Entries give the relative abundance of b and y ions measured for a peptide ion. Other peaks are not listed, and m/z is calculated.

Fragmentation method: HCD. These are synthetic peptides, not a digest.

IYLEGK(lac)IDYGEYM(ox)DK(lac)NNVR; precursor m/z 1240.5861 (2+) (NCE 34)
175.119 : 46.7 y1
274.187 : 10.0 y2
277.155 : 100.0 b2
390.239 : 21.7 b3
502.273 : 21.4 y4
702.389 : 57.0 y5
776.419 : 17.1 b6
817.416 : 21.4 y6
964.452 : 9.7 y7
1127.515 : 12.8 y8
1313.579 : 25.9 y10
1476.642 : 17.0 y11
1591.669 : 11.4 y12

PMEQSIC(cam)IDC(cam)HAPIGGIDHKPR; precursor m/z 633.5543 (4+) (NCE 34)
175.119 : 49.1 y1
229.101 : 58.0 b2
269.166 : 67.9 y4(2+)
272.172 : 49.8 y2
326.680 : 15.5 y5(2+)
358.143 : 41.8 b3
400.267 : 32.1 y3
411.733 : 8.3 y7(2+)
433.242 : 13.0 y12(3+)
440.243 : 16.7 y8(2+)
486.202 : 17.7 b4
486.586 : 17.3 y13(3+)
496.785 : 6.2 y9(2+)
537.326 : 90.2 y4
545.312 : 73.6 y10(2+)
573.234 : 15.5 b5
580.830 : 33.7 y11(2+)
615.966 : 31.1 y16(3+)
649.360 : 13.0 y12(2+)
652.353 : 23.3 y5
653.661 : 8.2 y17(3+)
721.797 : 13.7 b12(2+)
729.375 : 28.5 y13(2+)
786.889 : 31.6 y14(2+)
822.458 : 12.8 y7
843.431 : 13.8 y15(2+)
879.480 : 61.2 y8
923.446 : 80.0 y16(2+)
979.988 : 17.9 y17(2+)
992.564 : 16.2 y9
997.942 : 4.9 b18(2+)
1023.504 : 46.1 y18(2+)
1074.459 : 12.1 b9
1089.616 : 100.0 y10
1160.653 : 26.1 y11
1297.712 : 6.2 y12
1572.770 : 6.3 y14

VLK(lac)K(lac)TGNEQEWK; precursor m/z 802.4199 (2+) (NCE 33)
147.113 : 10.6 y1
213.160 : 11.2 b2
333.192 : 35.5 y2
413.276 : 44.8 b3
462.235 : 8.0 y3
507.777 : 0.7 b8(2+)
590.293 : 9.6 y4
596.286 : 1.3 y9(2+)
613.392 : 3.6 b4
696.344 : 14.7 y10(2+)
714.440 : 0.9 b5
719.336 : 7.8 y5
752.886 : 1.8 y11(2+)
771.461 : 0.5 b6
833.379 : 8.1 y6
885.504 : 0.6 b7
890.400 : 44.1 y7
991.448 : 100.0 y8
1014.547 : 1.5 b8
1191.564 : 66.7 y9
1391.680 : 25.8 y10
1504.764 : 1.3 y11

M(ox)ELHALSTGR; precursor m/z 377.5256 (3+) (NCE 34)
175.119 : 34.1 y1
210.614 : 0.8 y4(2+)
232.140 : 18.1 y2
264.118 : 3.6 b4(2+)
277.085 : 3.4 b2
333.188 : 29.0 y3
371.204 : 10.8 y7(2+)
390.169 : 10.0 b3
420.220 : 100.0 y4
427.746 : 1.0 y8(2+)
492.267 : 1.0 y9(2+)
527.228 : 3.8 b4
533.304 : 38.8 y5
598.265 : 1.4 b5
604.341 : 39.2 y6
741.400 : 3.1 y7

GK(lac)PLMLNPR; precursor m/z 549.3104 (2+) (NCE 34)
175.119 : 6.5 y1
258.145 : 16.4 b2
272.172 : 3.6 y2
355.198 : 1.3 b3
386.215 : 3.8 y3
420.742 : 12.2 y7(2+)
468.282 : 1.0 b4
499.299 : 7.4 y4
599.322 : 3.3 b5
630.339 : 23.9 y5
712.406 : 2.7 b6
743.423 : 14.3 y6
840.476 : 100.0 y7

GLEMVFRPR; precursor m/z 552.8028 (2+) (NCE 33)
171.113 : 94.1 b2
175.119 : 100.0 y1
272.172 : 52.6 y2
300.155 : 76.1 b3
337.708 : 17.5 y5(2+)
403.229 : 42.3 y6(2+)
431.196 : 29.9 b4
467.750 : 55.5 y7(2+)
530.264 : 19.5 b5
575.341 : 41.7 y4
674.410 : 25.4 y5
805.450 : 45.2 y6
833.434 : 31.0 b7
934.493 : 25.1 y7

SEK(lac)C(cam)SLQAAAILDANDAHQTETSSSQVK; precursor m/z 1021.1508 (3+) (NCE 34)
147.113 : 44.9 y1
217.082 : 33.4 b2
246.181 : 32.4 y2
417.198 : 100.0 b3
635.336 : 29.5 y6
736.384 : 29.6 y7
865.426 : 51.4 y8
915.927 : 32.7 y17(2+)
966.474 : 58.5 y9
1231.591 : 36.8 y11
1302.628 : 35.3 y12
1531.698 : 25.0 y14

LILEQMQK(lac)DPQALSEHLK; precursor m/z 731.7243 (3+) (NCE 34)
147.113 : 18.3 y1
227.175 : 61.7 b2
260.197 : 7.4 y2
340.259 : 8.6 b3
397.256 : 20.2 y3
469.302 : 5.3 b4
511.785 : 20.3 y9(2+)
526.298 : 4.9 y4
569.299 : 2.5 y10(2+)
597.361 : 5.4 b5
613.330 : 33.8 y5
669.357 : 2.1 y11(2+)
726.414 : 27.3 y6
728.401 : 6.0 b6
733.386 : 2.0 y12(2+)
797.452 : 43.2 y7
798.906 : 2.0 y13(2+)
856.460 : 2.9 b7
925.510 : 7.9 y8
983.999 : 4.7 y16(2+)
1022.563 : 100.0 y9
1137.590 : 31.7 y10
1171.603 : 3.5 b9
1337.706 : 15.9 y11
1465.765 : 4.9 y12
1596.805 : 3.2 y13

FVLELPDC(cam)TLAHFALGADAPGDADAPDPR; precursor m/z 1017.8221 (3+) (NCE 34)
175.119 : 8.3 y1
247.144 : 21.6 b2
272.172 : 100.0 y2
360.228 : 8.9 b3
484.251 : 1.3 y4
489.271 : 11.2 b4
505.731 : 0.7 y10(2+)
555.289 : 11.2 y5
602.355 : 1.5 b5
670.315 : 0.7 y6
741.353 : 5.6 y7
896.916 : 1.0 y18(2+)
913.401 : 0.9 y9
1010.454 : 10.5 y10
1081.491 : 8.3 y11
1196.518 : 2.5 y12
1225.556 : 2.9 y24(2+)
1324.576 : 4.6 y14
1346.619 : 0.8 y26(2+)
1437.661 : 2.0 y15
1508.698 : 3.8 y16
1655.766 : 2.5 y17
1792.825 : 1.1 y18

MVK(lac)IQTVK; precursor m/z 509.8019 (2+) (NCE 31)
147.113 : 71.0 y1
231.116 : 31.0 b2
238.147 : 0.5 y4(2+)
246.181 : 5.5 y2
336.691 : 5.9 b5(2+)
347.229 : 13.6 y3
394.747 : 13.1 y6(2+)
431.232 : 26.0 b3
444.282 : 14.9 y7(2+)
475.287 : 11.8 y4
544.316 : 5.9 b4
588.372 : 50.9 y5
773.423 : 0.7 b6
788.488 : 100.0 y6
872.491 : 0.3 b7
887.556 : 33.8 y7

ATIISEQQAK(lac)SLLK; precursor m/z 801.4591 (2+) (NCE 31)
147.113 : 38.3 y1
173.092 : 29.9 b2
260.197 : 29.2 y2
286.176 : 60.5 b3
373.281 : 6.0 y3
399.260 : 12.8 b4
460.313 : 48.0 y4
486.292 : 3.2 b5
558.817 : 2.8 y9(2+)
602.333 : 3.3 y10(2+)
615.322 : 0.5 b11(2+)
615.335 : 0.5 b6
658.875 : 3.7 y11(2+)
660.429 : 14.4 y5
715.417 : 1.4 y12(2+)
728.406 : 2.4 b13(2+)
731.466 : 32.5 y6
743.393 : 3.4 b7
859.525 : 29.5 y7
942.489 : 1.3 b9
987.583 : 31.4 y8
1116.626 : 22.4 y9
1203.658 : 100.0 y10
1316.742 : 32.9 y11
1342.721 : 2.1 b12
1429.826 : 3.8 y12